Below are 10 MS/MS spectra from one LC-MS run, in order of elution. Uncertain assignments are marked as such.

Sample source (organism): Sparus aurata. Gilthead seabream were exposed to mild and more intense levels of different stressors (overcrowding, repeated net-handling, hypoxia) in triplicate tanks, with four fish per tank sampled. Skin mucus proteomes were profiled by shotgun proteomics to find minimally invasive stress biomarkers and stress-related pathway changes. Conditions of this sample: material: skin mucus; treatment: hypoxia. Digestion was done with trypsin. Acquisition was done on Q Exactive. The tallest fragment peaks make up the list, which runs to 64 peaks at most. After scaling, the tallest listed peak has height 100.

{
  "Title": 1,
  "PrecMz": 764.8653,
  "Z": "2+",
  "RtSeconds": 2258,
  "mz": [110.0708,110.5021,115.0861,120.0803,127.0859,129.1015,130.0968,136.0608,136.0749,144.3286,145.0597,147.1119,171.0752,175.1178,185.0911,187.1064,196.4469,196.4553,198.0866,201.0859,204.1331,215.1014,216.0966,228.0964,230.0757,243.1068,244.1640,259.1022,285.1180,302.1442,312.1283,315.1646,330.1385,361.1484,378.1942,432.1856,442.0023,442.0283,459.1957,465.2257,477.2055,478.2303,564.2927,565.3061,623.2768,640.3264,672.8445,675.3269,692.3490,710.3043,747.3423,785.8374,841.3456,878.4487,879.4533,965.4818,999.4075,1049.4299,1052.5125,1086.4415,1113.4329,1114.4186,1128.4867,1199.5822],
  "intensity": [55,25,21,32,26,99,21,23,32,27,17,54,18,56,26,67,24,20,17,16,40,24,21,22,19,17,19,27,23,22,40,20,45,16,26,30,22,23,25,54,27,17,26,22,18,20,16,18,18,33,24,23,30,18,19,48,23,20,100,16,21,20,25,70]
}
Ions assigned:
147.1119	y1
204.1331	y2
378.1942	y4
465.2257	y5
564.2927	y6
692.3490	y7
878.4487	y9
965.4818	y10
1052.5125	y11
1199.5822	y12
145.0597	b2
259.1022	b4
330.1385	b5
477.2055	b6
129.1015	y1-H2O
187.1064	y2-NH3
675.3269	y7-NH3
312.1283	b5-H2O
459.1957	b6-H2O
302.1442	a5
243.1068	int GGGA
315.1646	int SVQ
120.0803	immonium F
879.4533	y9 isotope
Best candidate: SGGGAFSSSVQVSSSGK
Match confidence: high
Close rivals: nothing close
Precursor error: -0.3 ppm; Bonds covered: 12 of 16

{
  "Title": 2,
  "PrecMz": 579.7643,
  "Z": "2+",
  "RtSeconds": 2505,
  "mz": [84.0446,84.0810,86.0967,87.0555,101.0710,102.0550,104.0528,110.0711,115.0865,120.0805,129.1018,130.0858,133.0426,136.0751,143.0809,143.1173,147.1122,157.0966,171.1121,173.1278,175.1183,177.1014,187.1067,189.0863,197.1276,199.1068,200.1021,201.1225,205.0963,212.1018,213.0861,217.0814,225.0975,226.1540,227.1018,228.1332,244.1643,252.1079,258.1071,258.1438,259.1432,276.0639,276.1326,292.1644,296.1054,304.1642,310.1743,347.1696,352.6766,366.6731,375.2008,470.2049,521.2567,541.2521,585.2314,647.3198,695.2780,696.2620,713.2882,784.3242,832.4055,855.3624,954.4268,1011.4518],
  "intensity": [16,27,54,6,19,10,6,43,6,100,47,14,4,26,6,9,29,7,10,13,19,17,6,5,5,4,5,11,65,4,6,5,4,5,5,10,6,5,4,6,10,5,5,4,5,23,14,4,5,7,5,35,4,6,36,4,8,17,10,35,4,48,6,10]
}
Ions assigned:
147.1122	y1
310.1743	y2
470.2049	y3
585.2314	y4
713.2882	y5
784.3242	y6
855.3624	y7
954.4268	y8
1011.4518	y9
205.0963	b2
304.1642	b3
375.2008	b4
129.1018	y1-H2O
130.0858	y1-NH3
292.1644	y2-H2O
696.2620	y5-NH3
177.1014	a2
115.0865	int AA-CO
143.0809	int AA
143.1173	int VA-CO
157.0966	int GV
171.1121	int VA
200.1021	int AQ
228.1332	int GVA
276.0639	int N(deam)C(cam)
84.0446	immonium Q-NH3
84.0810	immonium K-NH3
101.0710	immonium Q
120.0805	immonium F
133.0426	immonium C(cam)
136.0751	immonium Y
Best candidate: FGVAAQN(deam)C(cam)YK
Match confidence: high
Close rivals: nothing close
Precursor error: -3.0 ppm; Bonds covered: 9 of 9

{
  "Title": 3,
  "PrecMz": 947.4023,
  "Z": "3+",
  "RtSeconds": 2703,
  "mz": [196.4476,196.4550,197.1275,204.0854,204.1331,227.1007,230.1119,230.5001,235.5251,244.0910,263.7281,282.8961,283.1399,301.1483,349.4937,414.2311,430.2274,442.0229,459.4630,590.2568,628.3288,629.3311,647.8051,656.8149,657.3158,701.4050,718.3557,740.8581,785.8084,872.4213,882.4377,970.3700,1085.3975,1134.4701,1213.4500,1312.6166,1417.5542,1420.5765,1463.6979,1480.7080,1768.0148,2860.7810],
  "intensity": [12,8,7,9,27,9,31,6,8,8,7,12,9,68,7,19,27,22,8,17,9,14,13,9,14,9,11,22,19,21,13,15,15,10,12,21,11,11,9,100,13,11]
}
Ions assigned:
204.1331	y2
430.2274	y4
590.2568	y5
970.3700	y8
1085.3975	y9
1213.4500	y10
1417.5542	y12
1134.4701	y19^2+
Best candidate: KQEEGSQKQDYTGFQDGC(cam)YC(cam)PEGK as its M+1 isotope
Match confidence: fairly high
Close rivals: nothing close
Bonds covered: 8 of 23

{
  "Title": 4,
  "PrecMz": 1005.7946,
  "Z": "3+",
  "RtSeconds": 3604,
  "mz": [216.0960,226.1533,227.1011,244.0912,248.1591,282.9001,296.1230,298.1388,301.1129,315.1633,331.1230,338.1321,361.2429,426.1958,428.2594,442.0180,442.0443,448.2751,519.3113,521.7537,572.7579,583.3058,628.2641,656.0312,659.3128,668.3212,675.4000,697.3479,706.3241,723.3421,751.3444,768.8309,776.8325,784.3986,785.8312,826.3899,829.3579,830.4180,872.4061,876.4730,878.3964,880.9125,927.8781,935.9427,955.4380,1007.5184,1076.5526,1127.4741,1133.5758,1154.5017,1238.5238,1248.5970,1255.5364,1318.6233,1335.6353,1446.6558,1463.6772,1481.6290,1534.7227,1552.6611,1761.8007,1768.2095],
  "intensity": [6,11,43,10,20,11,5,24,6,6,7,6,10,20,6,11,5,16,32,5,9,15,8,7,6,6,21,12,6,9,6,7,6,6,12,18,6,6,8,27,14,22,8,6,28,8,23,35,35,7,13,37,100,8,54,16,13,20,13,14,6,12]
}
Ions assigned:
248.1591	y2
361.2429	y3
448.2751	y4
519.3113	y5
675.4000	y7
876.4730	y9
1076.5526	y11
1133.5758	y12
1248.5970	y13
1335.6353	y14
668.3212	y14^2+
1463.6772	y15
1534.7227	y16
880.9125	y18^2+
226.1533	b2
583.3058	b5
697.3479	b6
826.3899	b7
955.4380	b8
1127.4741	b10
1255.5364	b11
628.2641	b11^2+
1481.6290	b13
1552.6611	b14
776.8325	b14^2+
659.3128	y14-H2O^2+
1446.6558	y15-NH3
723.3421	y15-H2O^2+
872.4061	y18-NH3^2+
935.9427	y19-H2O^2+
227.1011	b4-NH3^2+
1238.5238	b11-NH3
216.0960	int QS
244.0912	int NE
298.1388	int PEA
301.1129	int GDQ
315.1633	int GVAS
331.1230	int QSN(deam)
426.1958	int QPEA
Best candidate: KPDELNEEGDQPEAQSN(deam)GAESNGVASLTK
Match confidence: high
Close rivals: nothing close
Precursor error: +1.0 ppm; Bonds covered: 19 of 28

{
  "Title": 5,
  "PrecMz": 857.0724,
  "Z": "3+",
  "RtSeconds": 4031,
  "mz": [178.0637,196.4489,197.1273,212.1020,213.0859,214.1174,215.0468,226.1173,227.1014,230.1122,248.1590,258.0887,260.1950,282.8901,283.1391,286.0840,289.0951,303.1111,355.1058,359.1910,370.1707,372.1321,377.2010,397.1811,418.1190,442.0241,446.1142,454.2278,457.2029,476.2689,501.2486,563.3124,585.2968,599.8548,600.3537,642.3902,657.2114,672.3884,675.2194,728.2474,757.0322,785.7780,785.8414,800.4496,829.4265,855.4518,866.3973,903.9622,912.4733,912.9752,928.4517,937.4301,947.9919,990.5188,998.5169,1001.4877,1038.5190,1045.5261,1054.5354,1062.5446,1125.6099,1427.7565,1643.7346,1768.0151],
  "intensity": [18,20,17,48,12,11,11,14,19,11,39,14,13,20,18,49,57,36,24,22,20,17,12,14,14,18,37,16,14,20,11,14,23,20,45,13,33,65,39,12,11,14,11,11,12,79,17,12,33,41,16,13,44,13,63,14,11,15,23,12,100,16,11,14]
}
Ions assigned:
248.1590	y2
377.2010	y3
476.2689	y4
672.3884	y6
800.4496	y7
1125.6099	y10
563.3124	y10^2+
1427.7565	y13
855.4518	y16^2+
912.4733	y17^2+
947.9919	y18^2+
998.5169	y19^2+
1062.5446	y20^2+
215.0468	b2
286.0840	b3
446.1142	b4
675.2194	b6
359.1910	y3-H2O
903.9622	y17-NH3^2+
657.2114	b6-H2O
728.2474	b7-H2O
258.0887	a3
418.1190	a4
197.1273	int PV
212.1020	int NP
213.0859	int PD
226.1173	int QP
230.1122	int QT
283.1391	int ANP
289.0951	int C(cam)Q
303.1111	int AAC(cam)
370.1707	int PNAS
397.1811	int ANPN
454.2278	int PDIQ
457.2029	int PNASS
585.2968	int PNASSK
912.9752	y17^2+ isotope
Best candidate: C(pyrocam)AAC(cam)QTANPNASSKPDIQPVVETK
Match confidence: medium
Close rivals: nothing close

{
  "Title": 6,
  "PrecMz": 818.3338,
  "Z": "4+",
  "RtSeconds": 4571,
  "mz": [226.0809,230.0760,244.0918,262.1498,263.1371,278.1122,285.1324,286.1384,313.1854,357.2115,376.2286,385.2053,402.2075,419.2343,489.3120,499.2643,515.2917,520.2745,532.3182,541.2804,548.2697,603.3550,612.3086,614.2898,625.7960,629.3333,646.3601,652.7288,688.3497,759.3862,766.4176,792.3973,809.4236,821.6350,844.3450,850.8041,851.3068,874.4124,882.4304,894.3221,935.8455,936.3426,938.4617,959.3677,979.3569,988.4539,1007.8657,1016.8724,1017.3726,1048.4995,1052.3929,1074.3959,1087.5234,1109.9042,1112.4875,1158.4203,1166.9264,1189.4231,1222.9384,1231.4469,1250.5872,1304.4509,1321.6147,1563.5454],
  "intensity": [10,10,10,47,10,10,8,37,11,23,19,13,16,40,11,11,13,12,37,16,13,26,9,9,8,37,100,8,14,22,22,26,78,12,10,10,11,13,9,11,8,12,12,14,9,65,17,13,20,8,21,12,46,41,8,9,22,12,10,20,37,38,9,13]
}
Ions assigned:
262.1498	y2
419.2343	y3
532.3182	y4
646.3601	y5
809.4236	y6
938.4617	y7
499.2643	b4
614.2898	b5
844.3450	b7
959.3677	b8
1074.3959	b9
1189.4231	b10
1304.4509	b11
652.7288	b11^2+
1563.5454	b14
850.8041	b15^2+
894.3221	b16^2+
1016.8724	b19^2+
1052.3929	b20^2+
1109.9042	b21^2+
1166.9264	b22^2+
1231.4469	b23^2+
402.2075	y3-NH3
515.2917	y4-NH3
629.3333	y5-NH3
792.3973	y6-NH3
935.8455	b17-H2O^2+
979.3569	b18-H2O^2+
1007.8657	b19-H2O^2+
1158.4203	b22-NH3^2+
1222.9384	b23-NH3^2+
226.0809	int NE-H2O
230.0760	int DN
244.0918	int NE
278.1122	int YN
285.1324	int FH
851.3068	b15^2+ isotope
936.3426	b17-H2O^2+ isotope
1017.3726	b19^2+ isotope
Best candidate: TLFHDDDDDDDMGAHSTSGADNEYNLR(cit)SR
Match confidence: fairly high
Close rivals: nothing close
Precursor error: -0.5 ppm; Bonds covered: 19 of 28

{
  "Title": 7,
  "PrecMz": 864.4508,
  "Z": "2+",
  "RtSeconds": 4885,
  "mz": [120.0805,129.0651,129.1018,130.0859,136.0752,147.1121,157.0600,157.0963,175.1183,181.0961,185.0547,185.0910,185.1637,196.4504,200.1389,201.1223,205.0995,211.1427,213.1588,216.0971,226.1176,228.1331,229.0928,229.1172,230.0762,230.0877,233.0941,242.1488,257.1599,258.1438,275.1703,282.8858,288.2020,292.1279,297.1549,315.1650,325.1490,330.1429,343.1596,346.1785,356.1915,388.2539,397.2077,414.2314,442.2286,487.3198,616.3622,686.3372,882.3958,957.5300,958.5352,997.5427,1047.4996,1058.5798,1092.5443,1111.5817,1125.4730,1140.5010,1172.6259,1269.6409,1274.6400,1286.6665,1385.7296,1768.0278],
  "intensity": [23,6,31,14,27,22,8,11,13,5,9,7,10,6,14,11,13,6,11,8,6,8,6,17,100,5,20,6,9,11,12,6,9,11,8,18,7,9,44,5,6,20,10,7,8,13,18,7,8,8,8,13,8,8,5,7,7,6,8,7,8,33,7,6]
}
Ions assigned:
147.1121	y1
275.1703	y2
388.2539	y3
487.3198	y4
616.3622	y5
957.5300	y8
1058.5798	y9
1172.6259	y10
1286.6665	y11
1385.7296	y12
230.0762	b2
343.1596	b3
442.2286	b4
129.1018	y1-H2O
130.0859	y1-NH3
257.1599	y2-H2O
258.1438	y2-NH3
1269.6409	y11-NH3
325.1490	b3-H2O
315.1650	a3
414.2314	a4
185.1637	int LV-CO
200.1389	int QV-CO
201.1223	int N(deam)L-CO
213.1588	int LV
216.0971	int NT
228.1331	int QV
229.0928	int NN
229.1172	int N(deam)L
242.1488	int LQ
958.5352	y8 isotope
Best candidate: NN(deam)LVNNTNQVEVLQK
Match confidence: low
Close rivals: N(deam)NLVNNTNQVEVLQK [low]

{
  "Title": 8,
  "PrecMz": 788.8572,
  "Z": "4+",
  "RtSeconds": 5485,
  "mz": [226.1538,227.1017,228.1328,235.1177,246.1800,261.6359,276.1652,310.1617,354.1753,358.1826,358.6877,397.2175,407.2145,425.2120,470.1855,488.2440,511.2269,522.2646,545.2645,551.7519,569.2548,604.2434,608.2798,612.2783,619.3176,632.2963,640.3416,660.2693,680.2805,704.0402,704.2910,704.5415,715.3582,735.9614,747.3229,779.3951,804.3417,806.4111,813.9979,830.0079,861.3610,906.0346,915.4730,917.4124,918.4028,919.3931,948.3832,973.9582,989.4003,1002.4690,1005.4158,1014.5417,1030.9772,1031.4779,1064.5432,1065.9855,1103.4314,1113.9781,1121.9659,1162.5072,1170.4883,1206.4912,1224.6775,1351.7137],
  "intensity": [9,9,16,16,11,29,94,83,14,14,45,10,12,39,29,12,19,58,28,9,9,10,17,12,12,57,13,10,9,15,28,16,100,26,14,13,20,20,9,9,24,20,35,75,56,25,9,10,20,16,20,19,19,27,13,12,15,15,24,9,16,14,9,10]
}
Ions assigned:
276.1652	y2
488.2440	y4
545.2645	y5
632.2963	y6
747.3229	y7
804.3417	y8
861.3610	y9
1005.4158	y11
1206.4912	y14
1121.9659	y24^2+
1170.4883	y25^2+
354.1753	b5
425.2120	b6
522.2646	b7
619.3176	b8
1064.5432	b13
397.2175	a6
228.1328	int LGG
Best candidate: APAGGAPPPPPPGPPPPPMDLGGSSGGGDSGPDTR and a calcium ion in place of two protons (+37.947 Da), position not fixed by the fragments
Match confidence: fairly high
Close rivals: nothing close

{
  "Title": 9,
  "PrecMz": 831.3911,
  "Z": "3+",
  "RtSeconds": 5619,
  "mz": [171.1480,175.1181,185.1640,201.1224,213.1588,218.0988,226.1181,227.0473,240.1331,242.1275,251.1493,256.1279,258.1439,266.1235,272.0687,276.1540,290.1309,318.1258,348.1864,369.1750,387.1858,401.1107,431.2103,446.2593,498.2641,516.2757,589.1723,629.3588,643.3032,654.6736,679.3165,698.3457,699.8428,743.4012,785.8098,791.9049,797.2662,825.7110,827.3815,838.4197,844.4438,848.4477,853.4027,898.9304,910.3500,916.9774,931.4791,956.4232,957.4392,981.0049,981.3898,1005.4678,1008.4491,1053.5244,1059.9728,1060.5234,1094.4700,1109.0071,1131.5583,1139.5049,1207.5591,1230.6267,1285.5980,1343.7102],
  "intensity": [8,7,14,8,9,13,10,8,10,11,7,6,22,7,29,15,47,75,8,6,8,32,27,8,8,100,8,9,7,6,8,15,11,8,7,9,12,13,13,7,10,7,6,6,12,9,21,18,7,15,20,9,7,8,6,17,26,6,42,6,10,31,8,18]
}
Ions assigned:
276.1540	y2
446.2593	y4
698.3457	y6
827.3815	y7
956.4232	y8
1285.5980	y11
643.3032	y11^2+
699.8428	y12^2+
791.9049	y14^2+
848.4477	y15^2+
916.9774	y16^2+
981.0049	y18^2+
272.0687	b2
401.1107	b3
589.1723	b5
797.2662	b7
910.3500	b8
981.3898	b9
1094.4700	b10
1207.5591	b11
1109.0071	b20^2+
258.1439	y2-H2O
957.4392	b17-H2O^2+
825.7110	precursor-NH3^3+
266.1235	int GAH
369.1750	int KEE-H2O
387.1858	int KEE
Best candidate: C(cam)Q(-nh3)EMGAHLAILSNKEEHDAVEK
Match confidence: medium
Close rivals: nothing close

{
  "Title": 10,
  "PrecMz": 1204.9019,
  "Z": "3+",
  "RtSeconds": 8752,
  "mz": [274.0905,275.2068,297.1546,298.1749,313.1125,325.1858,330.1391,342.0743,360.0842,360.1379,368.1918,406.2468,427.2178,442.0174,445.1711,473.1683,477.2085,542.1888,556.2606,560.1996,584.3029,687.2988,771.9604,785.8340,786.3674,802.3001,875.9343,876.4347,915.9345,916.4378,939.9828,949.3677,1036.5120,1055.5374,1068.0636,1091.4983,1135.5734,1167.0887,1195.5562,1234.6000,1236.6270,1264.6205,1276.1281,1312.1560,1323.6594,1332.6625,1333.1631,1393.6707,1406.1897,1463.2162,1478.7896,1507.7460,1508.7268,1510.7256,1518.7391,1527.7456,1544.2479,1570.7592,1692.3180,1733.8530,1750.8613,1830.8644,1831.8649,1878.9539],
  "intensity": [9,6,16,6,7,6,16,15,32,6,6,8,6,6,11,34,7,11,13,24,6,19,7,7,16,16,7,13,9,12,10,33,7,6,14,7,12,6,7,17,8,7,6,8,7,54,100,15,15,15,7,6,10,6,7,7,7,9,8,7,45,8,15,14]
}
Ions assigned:
275.2068	y2
406.2468	y3
1135.5734	y10
1264.6205	y11
1750.8613	y15
875.9343	y15^2+
1878.9539	y16
939.9828	y16^2+
1234.6000	y21^2+
1332.6625	y23^2+
1406.1897	y24^2+
1463.2162	y25^2+
1570.7592	y27^2+
360.0842	b3
473.1683	b4
560.1996	b5
802.3001	b7
949.3677	b8
1323.6594	y23-H2O^2+
1518.7391	y26-NH3^2+
342.0743	b3-H2O
542.1888	b5-H2O
445.1711	a4
298.1749	int PVT
330.1391	int SQN
360.1379	int TEE
427.2178	int PVTE
477.2085	int SQNF
556.2606	int PVTEE
687.2988	int PVTEEM
876.4347	y15^2+ isotope
1333.1631	y23^2+ isotope
Best candidate: C(pyrocam)SELSQNFPVTEEMVKPFLEEGTSLQNEMKK
Match confidence: low
Close rivals: nothing close